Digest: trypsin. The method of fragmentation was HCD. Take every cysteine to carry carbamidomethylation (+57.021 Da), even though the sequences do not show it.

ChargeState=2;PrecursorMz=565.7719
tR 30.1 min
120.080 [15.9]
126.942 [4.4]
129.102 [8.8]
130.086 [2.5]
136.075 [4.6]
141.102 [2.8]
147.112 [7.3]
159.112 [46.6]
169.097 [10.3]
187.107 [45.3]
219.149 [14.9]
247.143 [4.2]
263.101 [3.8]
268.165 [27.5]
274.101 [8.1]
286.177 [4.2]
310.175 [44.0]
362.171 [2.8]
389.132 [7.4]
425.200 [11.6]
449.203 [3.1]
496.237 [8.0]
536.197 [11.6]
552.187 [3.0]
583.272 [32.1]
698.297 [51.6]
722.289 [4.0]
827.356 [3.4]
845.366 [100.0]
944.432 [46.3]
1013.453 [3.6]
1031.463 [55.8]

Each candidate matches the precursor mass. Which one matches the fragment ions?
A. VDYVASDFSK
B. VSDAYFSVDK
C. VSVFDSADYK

The answer is C, VSVFDSADYK. Per candidate, the matched b and y ions number 4 for A, 4 for B and 11 for C.

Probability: 99%
Fragment ions:
mz,ion
845.366,y7
1031.463,y9
698.297,y6
159.112,a2
944.432,y8
187.107,b2
310.175,y2
583.272,y5
268.165,b3-H2O
120.080,immonium F
219.149,int VF-CO
425.200,y3
169.097,b2-H2O
129.102,y1-H2O
274.101,int DSA
496.237,y4
389.132,int DSAD
147.112,y1
136.075,immonium Y
247.143,int VF
286.177,b3
263.101,int FD
1013.453,y9-H2O
827.356,y7-H2O
449.203,int SVFD
362.171,int VFD
130.086,y1-NH3